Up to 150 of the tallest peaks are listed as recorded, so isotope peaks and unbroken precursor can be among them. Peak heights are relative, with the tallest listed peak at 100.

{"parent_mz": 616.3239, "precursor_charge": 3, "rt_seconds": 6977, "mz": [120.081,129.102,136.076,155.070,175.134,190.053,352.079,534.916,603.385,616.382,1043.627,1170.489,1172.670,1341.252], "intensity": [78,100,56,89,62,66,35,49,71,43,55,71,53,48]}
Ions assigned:
603.385  y5+
1043.627  y10+
1172.670  y11+
190.053  b1+
Suggested sequence: [Acetyl]-M[Oxidation]DTGVIEGGLNVTLTIR [90%]
PTMs: acetylation on the N-terminus and oxidation on M1; Calculated mass: 1845.9506 Da; Precursor error: -0.4 ppm; Bonds covered: 4 of 16; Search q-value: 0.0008; Species: Homo sapiens

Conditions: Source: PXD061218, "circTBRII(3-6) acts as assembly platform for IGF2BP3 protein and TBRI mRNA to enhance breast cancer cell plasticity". Sample species: Homo sapiens. Experimental condition: strain: MDA-MB-231; material: cell lysate; extract: RNA pull-down with biotinylated antisense probe, on-bead tryptic digest. Digestion was done with trypsin. The instrument was Orbitrap Exploris 480, and the fragmentation method was HCD.